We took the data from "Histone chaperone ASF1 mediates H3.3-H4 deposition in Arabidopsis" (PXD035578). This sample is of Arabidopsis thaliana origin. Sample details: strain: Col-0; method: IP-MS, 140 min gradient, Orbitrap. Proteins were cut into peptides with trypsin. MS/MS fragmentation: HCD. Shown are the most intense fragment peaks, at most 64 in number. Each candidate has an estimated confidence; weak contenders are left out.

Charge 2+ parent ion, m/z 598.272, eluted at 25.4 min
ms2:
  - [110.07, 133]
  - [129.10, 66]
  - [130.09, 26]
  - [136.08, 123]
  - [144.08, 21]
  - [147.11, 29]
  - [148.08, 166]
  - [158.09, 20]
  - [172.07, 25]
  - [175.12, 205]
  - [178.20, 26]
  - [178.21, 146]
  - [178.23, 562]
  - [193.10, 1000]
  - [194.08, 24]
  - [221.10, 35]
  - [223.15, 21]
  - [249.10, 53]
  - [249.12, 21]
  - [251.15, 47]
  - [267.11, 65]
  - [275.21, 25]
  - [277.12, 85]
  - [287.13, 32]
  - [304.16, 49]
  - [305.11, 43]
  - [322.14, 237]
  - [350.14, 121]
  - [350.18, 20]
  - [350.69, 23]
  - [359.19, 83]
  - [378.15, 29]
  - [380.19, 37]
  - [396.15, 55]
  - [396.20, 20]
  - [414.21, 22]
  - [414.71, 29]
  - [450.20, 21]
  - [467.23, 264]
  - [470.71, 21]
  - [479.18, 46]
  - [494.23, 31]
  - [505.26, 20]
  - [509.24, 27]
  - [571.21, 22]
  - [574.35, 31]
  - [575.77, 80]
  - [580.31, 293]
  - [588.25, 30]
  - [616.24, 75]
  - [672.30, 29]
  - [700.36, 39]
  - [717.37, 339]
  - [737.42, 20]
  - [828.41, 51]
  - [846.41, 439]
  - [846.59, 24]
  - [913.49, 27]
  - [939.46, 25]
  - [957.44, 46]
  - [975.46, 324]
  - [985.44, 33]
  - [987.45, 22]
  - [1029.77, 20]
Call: [Carbamidomethyl]-YEEHLYER
Match confidence: 85%
Runners-up: something unlisted, 15%
Mods: carbamidomethylation on the N-terminus | Share of listed intensity explained: 70% | Backbone bonds with an ion: 7 of 7 | From protein: Glutathione S-transferase class-mu 26 kDa isozyme (P08515) | Location: 28-35 | Taxon: Schistosoma japonicum | Order not fixed by the main ion series: none
Fragment annotation: 110.07: imm H; 136.08: imm Y; 158.09: y(1)-NH3; 175.12: y(1); 193.10: a(1); 223.15: internal HL-CO; 249.10: internal EH-H2O; 251.15: internal HL; 267.11: internal EH; 287.13: y(2)-NH3; 304.16: y(2); 322.14: a(2); 350.14: b(2); 350.18: y(5)-H2O(2+); 359.19: y(5)(2+); 380.19: internal EHL; 396.15: internal EEH; 414.21: internal HLY; 414.71: y(6)-H2O(2+); 450.20: y(3)-NH3; 467.23: y(3); 479.18: b(3); 509.24: internal EEHL; 580.31: y(4); 588.25: a(4); 616.24: b(4); 717.37: y(5); 828.41: y(6)-H2O; 846.41: y(6); 957.44: y(7)-H2O; 975.46: y(7)